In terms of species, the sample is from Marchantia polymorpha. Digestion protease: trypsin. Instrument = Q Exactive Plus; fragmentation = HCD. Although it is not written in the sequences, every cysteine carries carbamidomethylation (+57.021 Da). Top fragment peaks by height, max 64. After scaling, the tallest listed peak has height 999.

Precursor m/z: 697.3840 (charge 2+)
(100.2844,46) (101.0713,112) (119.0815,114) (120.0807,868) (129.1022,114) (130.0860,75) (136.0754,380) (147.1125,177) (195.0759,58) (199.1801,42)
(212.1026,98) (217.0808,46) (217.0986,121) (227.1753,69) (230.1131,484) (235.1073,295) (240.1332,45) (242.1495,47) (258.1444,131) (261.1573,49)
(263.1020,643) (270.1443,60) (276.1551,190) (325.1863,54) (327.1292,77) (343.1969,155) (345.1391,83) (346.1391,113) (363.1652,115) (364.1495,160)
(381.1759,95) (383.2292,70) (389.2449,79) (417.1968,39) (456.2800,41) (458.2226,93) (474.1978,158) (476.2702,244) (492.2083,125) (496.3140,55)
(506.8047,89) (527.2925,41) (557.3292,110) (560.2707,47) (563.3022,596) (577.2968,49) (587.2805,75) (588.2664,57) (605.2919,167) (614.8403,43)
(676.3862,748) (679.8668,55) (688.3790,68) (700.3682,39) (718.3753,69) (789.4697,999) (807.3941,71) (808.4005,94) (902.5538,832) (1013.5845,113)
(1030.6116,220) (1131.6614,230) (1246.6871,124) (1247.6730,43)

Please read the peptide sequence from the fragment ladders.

The 2+ precursor at m/z 697.3840 corresponds to a neutral mass of 1392.753 Da.

The y-ion series, read from the C-terminus, with a start of 19.018 (water plus a proton):
y1 147.1125: +128.0947 = K
y2 276.1551: +129.0426 = E
y4 476.2702: +200.1151 = a gap that could be L/I + S, or T + V
y5 563.3022: +87.0320 = S
y6 676.3862: +113.0840 = L/I
y7 789.4697: +113.0835 = L/I
y8 902.5538: +113.0841 = L/I
y9 1030.6116: +128.0578 = Q
y10 1131.6614: +101.0498 = T
y11 1246.6871: +115.0257 = D
The gap from the last y ion to the whole peptide (MH+) is 147.07, which corresponds to F

b series from the N-terminal end, starting value H+ (1.007):
b2 263.1020: +262.0947 = a gap that could be D + F, or M + M
b3 364.1495: +101.0475 = T
b4 492.2083: +128.0588 = Q
b5 605.2919: +113.0836 = L/I
b6 718.3753: +113.0834 = L/I

Together the steps give FDTQLLLS[200.1151]EK, with each open stretch written as its mass. Read L as L or I.

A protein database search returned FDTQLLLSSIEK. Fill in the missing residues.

200.1151 = SI (calculated 200.116)
Peptide mass: 1392.750 Da (calculated).

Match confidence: 99%
Assigned peaks: 147.11: y1 | 276.16: y2 | 476.27: y4 | 563.30: y5 | 676.39: y6 | 789.47: y7 | 902.55: y8 | 1030.61: y9 | 1131.66: y10 | 1246.69: y11 | 263.10: b2 | 364.15: b3 | 492.21: b4 | 605.29: b5 | 718.38: b6 | 129.10: y1-18 | 130.09: y1-17 | 258.14: y2-18 | 1013.58: y9-17 | 506.80: y9-18(2+) | 557.33: y10-18(2+) | 614.84: y11-18(2+) | 346.14: b3-18 | 474.20: b4-18 | 587.28: b5-18 | 588.27: b5-17 | 700.37: b6-18 | 235.11: a2 | 577.30: a5 | 688.38: p-18(2+) | 199.18: internal LL-28 | 212.10: internal TQ-18 | 217.08: internal DT | 227.18: internal LL | 230.11: internal TQ | 242.15: internal QL | 325.19: internal TQL-18 | 327.13: internal DTQ-18 | 343.20: internal TQL | 345.14: internal DTQ | 417.20: internal SSIE | 456.28: internal TQLL | 458.22: internal DTQL | 101.07: imm(Q) | 120.08: imm(F)